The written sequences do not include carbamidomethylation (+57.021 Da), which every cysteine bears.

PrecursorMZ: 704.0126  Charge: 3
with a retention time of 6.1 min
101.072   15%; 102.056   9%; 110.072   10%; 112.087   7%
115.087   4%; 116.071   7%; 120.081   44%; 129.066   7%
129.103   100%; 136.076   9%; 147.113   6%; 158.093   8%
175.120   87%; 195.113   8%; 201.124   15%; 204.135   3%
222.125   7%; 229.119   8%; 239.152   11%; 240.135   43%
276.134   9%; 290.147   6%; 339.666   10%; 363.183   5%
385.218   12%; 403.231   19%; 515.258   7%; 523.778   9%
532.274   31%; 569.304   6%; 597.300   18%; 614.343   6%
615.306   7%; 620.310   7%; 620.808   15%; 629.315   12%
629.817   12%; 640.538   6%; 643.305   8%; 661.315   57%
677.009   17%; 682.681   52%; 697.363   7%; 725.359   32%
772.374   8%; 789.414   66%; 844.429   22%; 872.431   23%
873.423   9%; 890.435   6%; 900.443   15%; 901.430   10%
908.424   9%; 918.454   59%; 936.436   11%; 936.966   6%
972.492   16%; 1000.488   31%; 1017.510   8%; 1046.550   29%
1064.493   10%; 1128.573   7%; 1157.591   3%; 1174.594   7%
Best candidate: VERM[Oxidation]EQFQKEKEELDR
Confidence: 0.99
Elemental formula: C88H144N26O32S
Mass error: -0.0 ppm
Neutral mass: 2109.016 Da
Labelled peaks: y1 (175.120); y2 (290.147); y3 (403.231); y4 (532.274); y5 (661.315); y6 (789.414); y7 (918.454); y8 (1046.550); y8 2+ (523.778); b2 (229.119); b3 (385.218); b7 (936.436); b8 (1064.493); b11 2+ (725.359); y1-NH3 (158.093); y5-H2O (643.305); y7-H2O (900.443); y7-NH3 (901.430); y8-NH3 2+ (515.258); y9-NH3 (1157.591); b5-CH4SO (597.300); b7-CH4SO (872.431); b8-CH4SO (1000.488); a2 (201.124); p-CH4SO 3+ (682.681); internal-QF (276.134); imm Q (101.072); imm E (102.056); imm R-NH3 (112.087); imm F (120.081)

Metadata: Sample organism: Homo sapiens. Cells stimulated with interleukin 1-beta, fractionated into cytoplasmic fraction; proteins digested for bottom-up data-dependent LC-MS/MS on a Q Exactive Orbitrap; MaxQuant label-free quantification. Conditions of this sample: strain: HUVEC (primary human umbilical vein endothelial cells); material: endothelial cells; treatment: interleukin 1-beta; extract: cytoplasmic fraction; method: Q Exactive, data-dependent acquisition, label-free. Proteolysis: trypsin. Fragmentation = HCD.